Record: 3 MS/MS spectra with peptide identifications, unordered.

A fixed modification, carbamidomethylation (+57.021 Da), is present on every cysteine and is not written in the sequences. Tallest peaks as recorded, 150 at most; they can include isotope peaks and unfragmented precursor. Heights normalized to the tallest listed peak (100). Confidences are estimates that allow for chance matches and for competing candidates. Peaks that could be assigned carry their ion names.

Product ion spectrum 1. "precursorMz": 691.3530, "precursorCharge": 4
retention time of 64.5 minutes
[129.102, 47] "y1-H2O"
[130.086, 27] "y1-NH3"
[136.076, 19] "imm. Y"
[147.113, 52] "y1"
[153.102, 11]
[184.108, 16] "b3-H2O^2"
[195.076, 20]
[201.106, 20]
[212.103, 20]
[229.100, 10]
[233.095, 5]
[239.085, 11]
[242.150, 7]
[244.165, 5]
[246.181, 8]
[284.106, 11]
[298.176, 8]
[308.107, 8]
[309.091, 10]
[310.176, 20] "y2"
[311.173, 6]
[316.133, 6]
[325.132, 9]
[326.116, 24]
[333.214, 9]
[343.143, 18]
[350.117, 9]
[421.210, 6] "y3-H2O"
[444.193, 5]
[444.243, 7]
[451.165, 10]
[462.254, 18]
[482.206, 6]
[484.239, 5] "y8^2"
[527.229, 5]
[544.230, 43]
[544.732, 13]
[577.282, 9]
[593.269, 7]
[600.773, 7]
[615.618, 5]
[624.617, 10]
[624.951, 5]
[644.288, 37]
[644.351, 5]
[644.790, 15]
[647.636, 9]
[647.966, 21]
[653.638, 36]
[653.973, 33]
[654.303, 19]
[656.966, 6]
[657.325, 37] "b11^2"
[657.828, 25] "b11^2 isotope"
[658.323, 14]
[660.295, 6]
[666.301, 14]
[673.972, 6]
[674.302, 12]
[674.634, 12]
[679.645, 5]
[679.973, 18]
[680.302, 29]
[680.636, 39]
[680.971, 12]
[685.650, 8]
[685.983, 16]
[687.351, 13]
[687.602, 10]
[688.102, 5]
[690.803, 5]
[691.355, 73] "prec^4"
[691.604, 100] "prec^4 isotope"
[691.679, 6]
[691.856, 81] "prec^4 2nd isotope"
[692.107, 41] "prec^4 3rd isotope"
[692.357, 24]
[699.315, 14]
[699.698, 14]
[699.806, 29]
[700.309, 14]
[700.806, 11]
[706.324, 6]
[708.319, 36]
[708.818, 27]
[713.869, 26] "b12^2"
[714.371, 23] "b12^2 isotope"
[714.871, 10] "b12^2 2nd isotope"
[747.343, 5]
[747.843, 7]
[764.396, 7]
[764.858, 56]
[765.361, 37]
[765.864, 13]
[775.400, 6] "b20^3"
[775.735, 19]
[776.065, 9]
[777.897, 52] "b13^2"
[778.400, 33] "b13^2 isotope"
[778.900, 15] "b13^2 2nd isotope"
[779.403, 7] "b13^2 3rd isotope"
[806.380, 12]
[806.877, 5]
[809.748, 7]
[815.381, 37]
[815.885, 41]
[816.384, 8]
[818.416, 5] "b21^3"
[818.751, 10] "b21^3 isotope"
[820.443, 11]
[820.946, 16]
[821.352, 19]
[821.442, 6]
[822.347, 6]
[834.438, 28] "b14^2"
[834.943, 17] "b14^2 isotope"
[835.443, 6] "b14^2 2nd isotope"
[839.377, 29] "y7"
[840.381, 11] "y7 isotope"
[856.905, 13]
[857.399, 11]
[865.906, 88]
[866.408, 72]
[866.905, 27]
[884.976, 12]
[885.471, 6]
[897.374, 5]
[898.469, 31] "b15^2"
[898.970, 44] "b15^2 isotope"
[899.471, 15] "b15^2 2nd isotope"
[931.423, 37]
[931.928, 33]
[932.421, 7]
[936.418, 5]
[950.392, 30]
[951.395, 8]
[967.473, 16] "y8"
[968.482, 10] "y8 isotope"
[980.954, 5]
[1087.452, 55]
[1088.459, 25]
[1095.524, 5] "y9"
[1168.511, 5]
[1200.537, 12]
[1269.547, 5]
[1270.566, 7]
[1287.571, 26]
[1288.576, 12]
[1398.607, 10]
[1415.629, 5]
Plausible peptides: {"LRDENAERLSEIQLQKGDLDEYK": "90%"}
Precursor error: -1.9 ppm | Bond coverage: 9 of 22 | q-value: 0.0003 | Observed mass: 2761.383 Da

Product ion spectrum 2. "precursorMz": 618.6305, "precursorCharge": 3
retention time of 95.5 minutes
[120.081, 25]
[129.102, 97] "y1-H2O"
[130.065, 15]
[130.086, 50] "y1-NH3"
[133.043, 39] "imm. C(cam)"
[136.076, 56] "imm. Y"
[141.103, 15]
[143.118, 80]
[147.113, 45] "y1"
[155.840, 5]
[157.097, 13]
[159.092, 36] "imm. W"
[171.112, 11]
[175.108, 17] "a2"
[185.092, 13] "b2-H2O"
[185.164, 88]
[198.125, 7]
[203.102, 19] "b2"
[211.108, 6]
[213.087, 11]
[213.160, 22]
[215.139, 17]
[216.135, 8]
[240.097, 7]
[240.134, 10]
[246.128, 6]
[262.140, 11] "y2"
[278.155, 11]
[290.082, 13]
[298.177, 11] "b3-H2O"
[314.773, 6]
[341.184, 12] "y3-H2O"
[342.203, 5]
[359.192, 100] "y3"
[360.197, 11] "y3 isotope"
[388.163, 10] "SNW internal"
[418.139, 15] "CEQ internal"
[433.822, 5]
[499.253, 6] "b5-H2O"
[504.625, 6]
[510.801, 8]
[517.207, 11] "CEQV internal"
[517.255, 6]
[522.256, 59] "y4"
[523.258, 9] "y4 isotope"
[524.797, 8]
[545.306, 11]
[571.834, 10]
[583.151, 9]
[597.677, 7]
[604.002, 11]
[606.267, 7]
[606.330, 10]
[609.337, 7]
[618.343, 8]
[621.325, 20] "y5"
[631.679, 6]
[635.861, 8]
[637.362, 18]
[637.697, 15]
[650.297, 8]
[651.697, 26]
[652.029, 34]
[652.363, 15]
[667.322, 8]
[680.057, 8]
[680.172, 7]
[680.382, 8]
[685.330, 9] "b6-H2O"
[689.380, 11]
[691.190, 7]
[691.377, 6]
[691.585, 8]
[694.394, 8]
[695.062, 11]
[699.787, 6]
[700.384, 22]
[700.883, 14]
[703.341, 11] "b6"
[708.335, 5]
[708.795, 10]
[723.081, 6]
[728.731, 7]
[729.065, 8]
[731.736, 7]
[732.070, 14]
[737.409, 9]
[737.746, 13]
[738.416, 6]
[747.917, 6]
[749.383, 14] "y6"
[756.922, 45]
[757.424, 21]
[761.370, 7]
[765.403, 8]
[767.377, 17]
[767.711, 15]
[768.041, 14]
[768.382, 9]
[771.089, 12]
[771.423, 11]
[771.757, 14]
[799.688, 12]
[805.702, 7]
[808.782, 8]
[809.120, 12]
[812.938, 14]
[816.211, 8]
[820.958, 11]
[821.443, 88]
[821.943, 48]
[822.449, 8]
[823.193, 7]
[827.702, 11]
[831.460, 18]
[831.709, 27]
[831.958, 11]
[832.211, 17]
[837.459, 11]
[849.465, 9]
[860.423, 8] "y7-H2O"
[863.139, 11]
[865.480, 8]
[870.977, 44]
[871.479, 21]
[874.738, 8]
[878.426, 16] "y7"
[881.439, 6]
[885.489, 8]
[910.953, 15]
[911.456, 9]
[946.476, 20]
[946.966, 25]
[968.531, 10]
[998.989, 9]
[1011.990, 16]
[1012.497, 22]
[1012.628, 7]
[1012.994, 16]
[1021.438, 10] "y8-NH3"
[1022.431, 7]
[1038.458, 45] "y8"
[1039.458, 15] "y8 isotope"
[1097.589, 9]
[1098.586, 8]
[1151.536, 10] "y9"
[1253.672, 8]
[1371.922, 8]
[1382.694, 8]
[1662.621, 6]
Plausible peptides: {"TTLSNWLCEQVYPDK": "99%"}
Precursor error: +1.7 ppm | Bond coverage: 10 of 14 | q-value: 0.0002 | Observed mass: 1852.870 Da

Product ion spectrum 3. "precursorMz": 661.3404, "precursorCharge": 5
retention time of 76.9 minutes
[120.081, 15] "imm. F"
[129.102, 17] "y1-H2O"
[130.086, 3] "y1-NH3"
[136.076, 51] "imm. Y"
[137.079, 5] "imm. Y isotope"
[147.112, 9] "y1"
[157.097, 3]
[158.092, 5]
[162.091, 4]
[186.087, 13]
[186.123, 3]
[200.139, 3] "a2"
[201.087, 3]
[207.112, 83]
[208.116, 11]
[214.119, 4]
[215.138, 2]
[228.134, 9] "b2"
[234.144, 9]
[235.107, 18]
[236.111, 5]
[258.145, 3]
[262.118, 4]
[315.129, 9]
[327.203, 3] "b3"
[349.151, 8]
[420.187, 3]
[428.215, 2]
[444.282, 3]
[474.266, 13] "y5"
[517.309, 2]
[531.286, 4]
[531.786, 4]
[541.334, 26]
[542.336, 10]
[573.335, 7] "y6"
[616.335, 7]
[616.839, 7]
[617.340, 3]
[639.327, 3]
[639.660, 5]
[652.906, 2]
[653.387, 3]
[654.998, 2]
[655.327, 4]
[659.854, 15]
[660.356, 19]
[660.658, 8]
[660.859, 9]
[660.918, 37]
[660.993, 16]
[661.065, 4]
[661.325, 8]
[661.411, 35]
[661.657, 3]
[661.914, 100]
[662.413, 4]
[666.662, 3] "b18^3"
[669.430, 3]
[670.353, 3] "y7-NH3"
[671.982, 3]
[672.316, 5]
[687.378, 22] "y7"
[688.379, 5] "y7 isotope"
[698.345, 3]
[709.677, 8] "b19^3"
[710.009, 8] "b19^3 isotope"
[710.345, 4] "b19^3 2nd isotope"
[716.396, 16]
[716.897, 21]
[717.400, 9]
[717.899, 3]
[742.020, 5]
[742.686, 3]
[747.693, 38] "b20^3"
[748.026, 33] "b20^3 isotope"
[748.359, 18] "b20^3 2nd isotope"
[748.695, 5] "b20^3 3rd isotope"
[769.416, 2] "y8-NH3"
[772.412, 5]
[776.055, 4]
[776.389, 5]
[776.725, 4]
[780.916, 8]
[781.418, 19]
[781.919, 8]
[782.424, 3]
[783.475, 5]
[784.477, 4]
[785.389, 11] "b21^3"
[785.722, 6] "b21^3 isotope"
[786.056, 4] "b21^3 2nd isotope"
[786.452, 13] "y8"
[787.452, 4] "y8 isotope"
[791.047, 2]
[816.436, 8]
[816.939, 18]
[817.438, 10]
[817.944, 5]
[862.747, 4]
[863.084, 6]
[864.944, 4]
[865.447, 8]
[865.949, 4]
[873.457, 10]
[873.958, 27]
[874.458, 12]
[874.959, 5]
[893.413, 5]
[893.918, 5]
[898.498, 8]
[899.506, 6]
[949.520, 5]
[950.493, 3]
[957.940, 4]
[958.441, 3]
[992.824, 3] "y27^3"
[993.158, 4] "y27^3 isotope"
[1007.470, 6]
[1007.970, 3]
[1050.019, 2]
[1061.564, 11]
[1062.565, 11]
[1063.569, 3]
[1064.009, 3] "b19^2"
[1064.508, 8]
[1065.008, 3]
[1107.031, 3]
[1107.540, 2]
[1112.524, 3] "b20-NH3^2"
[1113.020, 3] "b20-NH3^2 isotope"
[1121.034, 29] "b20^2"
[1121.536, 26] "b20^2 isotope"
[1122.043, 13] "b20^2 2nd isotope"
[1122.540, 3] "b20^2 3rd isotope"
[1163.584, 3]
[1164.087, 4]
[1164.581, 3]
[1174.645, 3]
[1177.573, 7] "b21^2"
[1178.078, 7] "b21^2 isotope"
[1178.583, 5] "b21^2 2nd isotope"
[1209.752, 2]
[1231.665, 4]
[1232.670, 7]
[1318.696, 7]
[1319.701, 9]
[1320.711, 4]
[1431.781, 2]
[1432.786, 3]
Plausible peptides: {"LNVEGHSDSLRAFRVNSDENIYVNVGNGVK": "90%"}
Precursor error: +6.5 ppm | Bond coverage: 11 of 29 | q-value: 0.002 | Observed mass: 3301.666 Da

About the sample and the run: Digestion enzyme: trypsin. MS/MS on Orbitrap Exploris 480, fragmentation by HCD.